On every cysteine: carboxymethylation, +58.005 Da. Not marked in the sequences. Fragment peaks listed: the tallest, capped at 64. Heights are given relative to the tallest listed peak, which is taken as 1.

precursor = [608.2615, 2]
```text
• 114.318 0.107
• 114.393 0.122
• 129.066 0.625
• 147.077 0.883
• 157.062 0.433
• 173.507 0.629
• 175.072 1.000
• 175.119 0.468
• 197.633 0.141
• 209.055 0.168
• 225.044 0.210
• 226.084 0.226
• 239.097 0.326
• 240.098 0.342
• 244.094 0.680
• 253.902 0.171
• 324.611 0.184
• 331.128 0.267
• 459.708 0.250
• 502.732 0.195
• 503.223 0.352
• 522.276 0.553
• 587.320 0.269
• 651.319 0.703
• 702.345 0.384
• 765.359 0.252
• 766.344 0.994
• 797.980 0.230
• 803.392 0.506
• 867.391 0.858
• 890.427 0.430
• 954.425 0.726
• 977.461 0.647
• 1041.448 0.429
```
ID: SSSSTN[Deamidated]EM[Oxidation]TVR
Confidence: confident
Chemical formula: C45H78N14O23S
Monoisotopic mass: 1214.5085 Da
Mass error: -0.0 ppm
Intensity explained: 69%
Backbone bonds with an ion: 7 of 10
Order not shown by the fragments: M8-V10
Fragment ions: 175.119 y1 | 522.276 y4 | 651.319 y5 | 766.344 y6 | 867.391 y7 | 954.425 y8 | 1041.448 y9 | 175.072 b2 | 587.320 y5-64 | 702.345 y6-64 | 803.392 y7-64 | 890.427 y8-64 | 977.461 y9-64 | 157.062 b2-18 | 244.094 b3-18 | 331.128 b4-18 | 147.077 a2

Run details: The biological material was derived from Mytilus edulis. Digestion was done with trypsin. Measurements were performed with Orbitrap Fusion as the instrument.